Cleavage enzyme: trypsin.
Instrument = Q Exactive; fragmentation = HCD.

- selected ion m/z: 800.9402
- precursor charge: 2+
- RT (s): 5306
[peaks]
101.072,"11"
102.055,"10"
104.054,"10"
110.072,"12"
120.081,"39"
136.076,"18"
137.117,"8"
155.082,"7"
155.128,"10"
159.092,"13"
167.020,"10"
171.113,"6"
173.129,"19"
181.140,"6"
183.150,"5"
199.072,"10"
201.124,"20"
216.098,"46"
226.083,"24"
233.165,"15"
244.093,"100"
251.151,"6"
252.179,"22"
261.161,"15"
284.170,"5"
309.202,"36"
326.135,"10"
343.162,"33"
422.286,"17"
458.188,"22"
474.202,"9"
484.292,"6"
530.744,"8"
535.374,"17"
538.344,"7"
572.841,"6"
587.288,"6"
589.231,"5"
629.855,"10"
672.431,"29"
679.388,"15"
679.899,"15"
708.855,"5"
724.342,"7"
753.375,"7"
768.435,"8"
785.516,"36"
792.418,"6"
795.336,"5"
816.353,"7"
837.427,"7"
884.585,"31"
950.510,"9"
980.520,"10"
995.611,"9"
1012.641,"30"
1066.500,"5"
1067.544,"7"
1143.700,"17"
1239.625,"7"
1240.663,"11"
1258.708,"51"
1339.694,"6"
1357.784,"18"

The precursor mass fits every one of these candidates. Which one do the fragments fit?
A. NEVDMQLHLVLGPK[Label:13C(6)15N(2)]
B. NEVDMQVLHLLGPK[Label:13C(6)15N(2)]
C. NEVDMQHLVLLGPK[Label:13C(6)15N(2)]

B (NEVDMQVLHLLGPK[Label:13C(6)15N(2)]).

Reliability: 99%
Peak labels: 155.128 = y1, 252.179 = y2, 309.202 = y3, 422.286 = y4, 535.374 = y5, 672.431 = y6, 785.516 = y7, 884.585 = y8, 1012.641 = y9, 1143.700 = y10, 1258.708 = y11, 629.855 = y11^2, 1357.784 = y12, 679.388 = y12^2, 244.093 = b2, 343.162 = b3, 458.188 = b4, 589.231 = b5, 816.353 = b7, 1066.500 = b9, 137.117 = y1-H2O, 995.611 = y9-NH3, 226.083 = b2-H2O, 326.135 = b3-NH3, 216.098 = a2, 792.418 = precursor-NH3^2, 155.082 = int(GP), 171.113 = int(LG), 251.151 = int(LH), 474.202 = int(VDMQ), 101.072 = Imm-Q, 102.055 = Imm-E, 104.054 = Imm-M, 110.072 = Imm-H